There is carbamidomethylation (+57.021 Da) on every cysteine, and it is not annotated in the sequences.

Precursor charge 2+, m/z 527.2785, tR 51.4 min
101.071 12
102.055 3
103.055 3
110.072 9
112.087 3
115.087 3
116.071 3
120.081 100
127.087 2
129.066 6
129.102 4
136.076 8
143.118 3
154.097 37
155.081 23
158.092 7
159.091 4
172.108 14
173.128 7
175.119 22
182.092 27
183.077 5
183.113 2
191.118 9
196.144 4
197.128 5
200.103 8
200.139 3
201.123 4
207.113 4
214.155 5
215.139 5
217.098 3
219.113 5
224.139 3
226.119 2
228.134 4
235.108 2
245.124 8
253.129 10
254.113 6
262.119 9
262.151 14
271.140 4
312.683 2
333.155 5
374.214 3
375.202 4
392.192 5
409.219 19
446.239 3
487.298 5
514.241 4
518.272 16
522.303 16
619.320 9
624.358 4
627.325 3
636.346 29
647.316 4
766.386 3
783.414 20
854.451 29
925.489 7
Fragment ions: {"a1": 101.071, "immonium R-NH3": 112.087, "immonium F": 120.081, "y1-NH3": 158.092, "a2": 172.108, "y1": 175.119, "b2-H2O": 182.092, "b2-NH3": 183.077, "int AF-CO": 191.118, "b2": 200.103, "int NL-CO": 200.139, "int FS-CO": 207.113, "int FS-H2O": 217.098, "int AF": 219.113, "int NL": 228.134, "int FS": 235.108, "y2-NH3": 245.124, "b3-H2O": 253.129, "b3-NH3": 254.113, "int FN": 262.119, "y2": 262.151, "b3": 271.140, "int AFN": 333.155, "int FNL": 375.202, "y3-NH3": 392.192, "y3": 409.219, "int AFNL": 446.239, "b5-H2O": 514.241, "p-H2O++": 518.272, "y4": 522.303, "y5-NH3": 619.320, "b6-H2O": 627.325, "y5": 636.346, "y6-NH3": 766.386, "y6": 783.414, "y7": 854.451, "y8": 925.489}
Candidate: QAAFNLFSR (99%)
PTMs: none | Elemental formula: C48H72N14O13 | Monoisotopic mass: 1052.5403 Da | Precursor error: +2.0 ppm | Intensity explained: 74% | Order not shown by the fragments: none

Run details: organism=Synechococcus elongatus PCC 7942 = FACHB-805. Sample details: strain: PCC 7942; material: isolated thylakoid membranes; genotype: wild type; medium: BG11; treatment: growth light (40 µmol photons m-2 s-1); time: 14 days. Proteins were cut into peptides with trypsin. Which instrument? Q Exactive.